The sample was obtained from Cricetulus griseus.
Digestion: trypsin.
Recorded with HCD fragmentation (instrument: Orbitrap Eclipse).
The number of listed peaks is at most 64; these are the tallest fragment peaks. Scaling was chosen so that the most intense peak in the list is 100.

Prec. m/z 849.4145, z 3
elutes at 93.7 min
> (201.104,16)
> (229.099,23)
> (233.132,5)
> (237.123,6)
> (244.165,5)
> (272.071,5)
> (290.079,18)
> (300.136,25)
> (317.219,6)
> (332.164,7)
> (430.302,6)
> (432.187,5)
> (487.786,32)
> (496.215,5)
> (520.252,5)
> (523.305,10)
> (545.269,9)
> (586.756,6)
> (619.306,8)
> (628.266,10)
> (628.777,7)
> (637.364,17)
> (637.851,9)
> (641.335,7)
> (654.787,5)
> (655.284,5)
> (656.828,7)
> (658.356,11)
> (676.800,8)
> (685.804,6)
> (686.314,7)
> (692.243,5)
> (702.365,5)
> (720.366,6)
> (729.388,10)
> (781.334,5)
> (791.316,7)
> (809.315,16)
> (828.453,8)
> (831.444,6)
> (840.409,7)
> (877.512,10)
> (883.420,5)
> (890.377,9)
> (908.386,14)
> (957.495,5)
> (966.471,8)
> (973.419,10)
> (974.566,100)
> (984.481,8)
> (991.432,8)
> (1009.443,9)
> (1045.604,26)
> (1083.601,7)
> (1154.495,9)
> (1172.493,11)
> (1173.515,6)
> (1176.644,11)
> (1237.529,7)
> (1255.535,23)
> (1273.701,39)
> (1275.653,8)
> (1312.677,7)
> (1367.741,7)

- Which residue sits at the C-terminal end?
  Lysine, symbol K.

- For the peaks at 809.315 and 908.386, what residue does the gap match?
  The interval measures 99.071 and matches valine (V), residue mass 99.068.

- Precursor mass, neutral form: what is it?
  Evaluating 3 × (m/z − 1.00728) gives 2545.222 Da.

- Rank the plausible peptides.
  EC[Carbamidomethyl]PEGHVVTYTPMAPGNYLIAVK (prob. 99%)

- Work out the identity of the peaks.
  201.104 = internal PM-CO | 229.099 = internal PM | 272.071 = b2-H2O | 290.079 = b2 | 300.136 = internal PMA | 317.219 = y3 | 430.302 = y4 | 432.187 = internal PGNY | 487.786 = y9²⁺ | 496.215 = b9-H2O²⁺ | 520.252 = internal PEGHV | 523.305 = y10²⁺ | 545.269 = internal PGNYL | 586.756 = b10²⁺ | 628.266 = b11-H2O²⁺ | 658.356 = internal PGNYLI | 676.800 = b12-H2O²⁺ | 685.804 = b12²⁺ | 692.243 = b6-H2O | 781.334 = a7 | 791.316 = b7-H2O | 809.315 = b7 | 877.512 = y8 | 890.377 = b8-H2O | 908.386 = b8 | 974.566 = y9 | 991.432 = b9-H2O | 1009.443 = b9 | 1045.604 = y10 | 1154.495 = b10-H2O | 1172.493 = b10 | 1176.644 = y11 | 1255.535 = b11-H2O | 1273.701 = y12

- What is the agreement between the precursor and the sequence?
  The expected m/z is 849.4188, making the error -5.0 ppm.

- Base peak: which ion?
  The ion at m/z 974.566 is y9, corresponding to the last 9 residues (PGNYLIAVK), charge 1+.

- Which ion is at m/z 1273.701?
  Ion y12 is the peak at m/z 1273.701: the last 12 residues (PMAPGNYLIAVK), charge 1+.

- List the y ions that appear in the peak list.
  y3, y4, y8, y9, y10, y11 and y12.